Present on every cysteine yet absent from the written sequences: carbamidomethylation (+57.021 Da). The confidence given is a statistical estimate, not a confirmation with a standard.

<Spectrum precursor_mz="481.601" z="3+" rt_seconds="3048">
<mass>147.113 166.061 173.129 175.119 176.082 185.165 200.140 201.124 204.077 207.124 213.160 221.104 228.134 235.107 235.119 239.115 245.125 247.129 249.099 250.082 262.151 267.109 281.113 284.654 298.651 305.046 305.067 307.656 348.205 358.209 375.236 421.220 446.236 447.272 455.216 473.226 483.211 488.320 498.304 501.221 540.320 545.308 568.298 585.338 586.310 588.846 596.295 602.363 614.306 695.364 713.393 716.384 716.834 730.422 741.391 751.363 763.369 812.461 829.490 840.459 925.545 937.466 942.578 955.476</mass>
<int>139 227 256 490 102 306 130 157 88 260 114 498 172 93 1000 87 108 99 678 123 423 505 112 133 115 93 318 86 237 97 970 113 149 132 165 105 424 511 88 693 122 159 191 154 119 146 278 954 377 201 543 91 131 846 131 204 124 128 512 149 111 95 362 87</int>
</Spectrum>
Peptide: EHPHIVQNLLSR
Confidence in the match: 99%
Alternatives: none close
Modified residues: none; Monoisotopic mass: 1441.7790 Da; Share of listed intensity explained: 79%; Cleavages seen: 10 of 11; Organism: Mus musculus; Measured neutral mass: 1441.781 Da; Residues whose order the peaks leave open: E1-H2
Ion assignments: LS-28 internal = 173.13, y(1) = 175.12, IV-28 internal = 185.17, VQ-28 internal = 200.14, LS internal = 201.12, HP-28 internal = 207.12, IV internal = 213.16, VQ internal = 228.13, HP internal = 235.12, a(2) = 239.12, y(2)-17 = 245.13, b(2)-18 = 249.10, y(2) = 262.15, b(2) = 267.11, b(5)-18^2 = 298.65, b(5)^2 = 307.66, PHI internal = 348.21, y(3)-17 = 358.21, y(3) = 375.24, b(7)^2 = 421.22, PHIV internal = 447.27, a(4) = 473.23, b(4)-18 = 483.21, y(4) = 488.32, b(4) = 501.22, y(9)^2 = 540.32, y(5)-17 = 585.34, a(5) = 586.31, y(10)^2 = 588.85, b(5)-18 = 596.30, y(5) = 602.36, b(5) = 614.31, b(6)-18 = 695.36, y(6)-17 = 713.39, y(6) = 730.42, y(7)-17 = 812.46, y(7) = 829.49, y(8)-17 = 925.55, b(8)-18 = 937.47, y(8) = 942.58, b(8) = 955.48

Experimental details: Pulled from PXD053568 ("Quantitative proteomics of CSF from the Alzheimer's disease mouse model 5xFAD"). The sample is from Mus musculus. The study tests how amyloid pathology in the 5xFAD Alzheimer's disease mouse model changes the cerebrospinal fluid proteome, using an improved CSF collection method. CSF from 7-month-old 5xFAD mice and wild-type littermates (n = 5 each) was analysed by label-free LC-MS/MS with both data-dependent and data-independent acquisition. Sample details: material: cerebrospinal fluid. Proteins were subjected to digestion with trypsin. Fragmentation by HCD; spectra measured on Q Exactive HF.